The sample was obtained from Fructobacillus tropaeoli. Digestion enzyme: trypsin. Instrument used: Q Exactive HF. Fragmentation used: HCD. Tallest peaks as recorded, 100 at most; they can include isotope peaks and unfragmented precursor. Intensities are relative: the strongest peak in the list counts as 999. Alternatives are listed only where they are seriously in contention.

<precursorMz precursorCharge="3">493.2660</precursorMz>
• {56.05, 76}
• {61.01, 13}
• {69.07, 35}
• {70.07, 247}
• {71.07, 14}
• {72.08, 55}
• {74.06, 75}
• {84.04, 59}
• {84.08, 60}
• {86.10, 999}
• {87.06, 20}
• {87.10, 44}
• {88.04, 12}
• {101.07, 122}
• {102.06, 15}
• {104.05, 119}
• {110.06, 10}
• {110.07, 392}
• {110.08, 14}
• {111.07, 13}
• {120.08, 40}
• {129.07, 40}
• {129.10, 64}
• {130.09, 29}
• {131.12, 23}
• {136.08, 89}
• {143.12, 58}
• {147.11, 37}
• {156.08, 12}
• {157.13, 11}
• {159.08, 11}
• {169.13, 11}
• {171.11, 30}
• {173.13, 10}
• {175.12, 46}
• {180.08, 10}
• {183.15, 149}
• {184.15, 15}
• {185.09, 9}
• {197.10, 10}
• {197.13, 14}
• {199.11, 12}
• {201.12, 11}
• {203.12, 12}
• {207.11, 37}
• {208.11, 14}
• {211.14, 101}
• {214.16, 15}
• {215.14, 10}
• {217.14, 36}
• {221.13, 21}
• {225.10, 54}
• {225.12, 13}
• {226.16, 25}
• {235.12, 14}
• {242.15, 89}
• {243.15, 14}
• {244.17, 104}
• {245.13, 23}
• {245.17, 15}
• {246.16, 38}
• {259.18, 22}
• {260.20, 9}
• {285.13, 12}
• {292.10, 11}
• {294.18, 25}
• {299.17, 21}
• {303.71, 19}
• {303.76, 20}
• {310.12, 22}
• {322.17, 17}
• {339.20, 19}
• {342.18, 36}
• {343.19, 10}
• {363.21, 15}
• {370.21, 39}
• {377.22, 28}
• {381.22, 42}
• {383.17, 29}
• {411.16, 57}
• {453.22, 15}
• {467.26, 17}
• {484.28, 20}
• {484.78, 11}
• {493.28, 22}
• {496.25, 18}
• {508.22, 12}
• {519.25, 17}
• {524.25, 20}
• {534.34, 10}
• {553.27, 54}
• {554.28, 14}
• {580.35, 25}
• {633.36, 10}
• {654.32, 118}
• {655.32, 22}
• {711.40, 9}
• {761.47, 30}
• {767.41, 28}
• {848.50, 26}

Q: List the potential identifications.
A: AGIQPIMITGDHPK - 0.99

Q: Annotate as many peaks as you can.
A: y1 at 147.11, y1^2 at 74.06, y2 at 244.17, y3 at 381.22, y4 at 496.25, y5 at 553.27, y6 at 654.32, y7 at 767.41, b2 at 129.07, b3 at 242.15, b4 at 370.21, b5 at 467.26, b6 at 580.35, y1-18 at 129.10, y1-17 at 130.09, y2-18 at 226.16, y3-18 at 363.21, a2 at 101.07, a3 at 214.16, GI-28 internal at 143.12, TG internal at 159.08, GI internal at 171.11, PI-28 internal at 183.15, IT-18 internal at 197.13, PI internal at 211.14, IT internal at 215.14, IM-28 internal at 217.14, HP internal at 235.12, IM internal at 245.13, GIQ internal at 299.17, GDH internal at 310.12, IQP internal at 339.20, TGDH internal at 411.16, P immonium at 70.07, Q-17 immonium at 84.04, K-17 immonium at 84.08, L/I immonium at 86.10, D immonium at 88.04, M immonium at 104.05, H immonium at 110.07, P immonium+i at 71.07, L/I immonium+i at 87.10, H immonium+i at 111.07, PI-28 internal+i at 184.15, b3+i at 243.15, y2+i at 245.17, y6+i at 655.32

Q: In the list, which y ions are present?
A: y1, y2, y3, y4, y5, y6 and y7.